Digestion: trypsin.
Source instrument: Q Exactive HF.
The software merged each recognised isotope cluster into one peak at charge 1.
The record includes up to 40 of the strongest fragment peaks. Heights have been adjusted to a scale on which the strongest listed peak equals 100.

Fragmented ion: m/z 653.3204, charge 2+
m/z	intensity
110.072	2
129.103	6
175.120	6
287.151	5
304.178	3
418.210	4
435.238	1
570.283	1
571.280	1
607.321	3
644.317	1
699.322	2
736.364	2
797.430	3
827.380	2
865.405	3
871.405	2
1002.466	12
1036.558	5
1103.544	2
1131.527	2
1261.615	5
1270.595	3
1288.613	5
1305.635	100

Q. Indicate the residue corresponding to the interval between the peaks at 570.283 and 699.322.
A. The spacing of 129.039 matches glutamate (E), whose residue mass is 129.043.

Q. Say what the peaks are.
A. imm(H) at 110.072, y1 at 175.120, b2-NH3 at 287.151, b2 at 304.178, y3-NH3 at 418.210, y3 at 435.238, b4 at 570.283, y9-NH3++ at 571.280, y5 at 607.321, prec-H2O++ at 644.317, b5 at 699.322, y6 at 736.364, y7 at 865.405, b7 at 871.405, y8 at 1002.466, b9 at 1131.527, prec at 1305.635

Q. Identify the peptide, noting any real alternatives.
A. {"FRHEEATPYR": "high, 99%"}

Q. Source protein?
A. Mandelate racemase (mdlA, A0ABY3YWK1), residues 352 to 361.

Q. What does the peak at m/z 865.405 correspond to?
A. m/z 865.405 is y7: the last 7 residues (EEATPYR), charge 1+.